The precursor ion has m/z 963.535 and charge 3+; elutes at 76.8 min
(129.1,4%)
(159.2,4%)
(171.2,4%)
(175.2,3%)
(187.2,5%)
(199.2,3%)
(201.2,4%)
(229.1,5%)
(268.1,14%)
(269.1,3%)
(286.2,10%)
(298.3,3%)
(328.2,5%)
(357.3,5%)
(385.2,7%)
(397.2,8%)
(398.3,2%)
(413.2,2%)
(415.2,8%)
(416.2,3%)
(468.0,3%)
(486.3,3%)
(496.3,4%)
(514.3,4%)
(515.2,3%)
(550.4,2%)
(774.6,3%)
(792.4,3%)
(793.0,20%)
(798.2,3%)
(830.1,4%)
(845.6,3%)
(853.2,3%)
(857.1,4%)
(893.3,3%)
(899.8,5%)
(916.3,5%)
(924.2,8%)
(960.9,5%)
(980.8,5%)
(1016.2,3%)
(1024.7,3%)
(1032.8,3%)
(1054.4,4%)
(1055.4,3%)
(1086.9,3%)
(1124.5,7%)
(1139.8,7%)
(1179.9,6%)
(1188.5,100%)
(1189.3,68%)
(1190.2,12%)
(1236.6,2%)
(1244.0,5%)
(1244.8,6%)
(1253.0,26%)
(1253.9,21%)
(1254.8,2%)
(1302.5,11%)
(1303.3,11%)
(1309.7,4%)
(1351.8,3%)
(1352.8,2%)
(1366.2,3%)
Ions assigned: 853.2 = y15++, 924.2 = y17++, 980.8 = y18++, 1139.8 = y21++, 1188.5 = y22++, 1253.0 = y23++, 1302.5 = y24++, 1351.8 = y25++, 187.2 = b2+, 286.2 = b3+, 385.2 = b4+, 514.3 = b5+, 268.1 = b3-H2O+, 496.3 = b5-H2O+, 159.2 = a2+
First choice: VSVVEPGNFIAATSLYSPERIQAIAKK (90%)
Theoretical neutral mass: 2887.5807 Da
Backbone bonds with an ion: 8 of 26
Protein match: D-beta-hydroxybutyrate dehydrogenase, mitochondrial (Bdh1, Q80XN0)
Position in protein: 233-259
Neutral mass: 2887.583 Da
Residues whose order the peaks leave open: V1-S2, G7-F9, T13-K27

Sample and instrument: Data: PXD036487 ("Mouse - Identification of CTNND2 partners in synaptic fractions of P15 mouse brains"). The sample was prepared from Mus musculus. Sample details: strain: Swiss; material: brain synaptic membrane fraction; time: postnatal day 15. The protease here was trypsin. Which instrument and fragmentation? Orbitrap Fusion and HCD. Fragment m/z values are accurate only to about 0.5.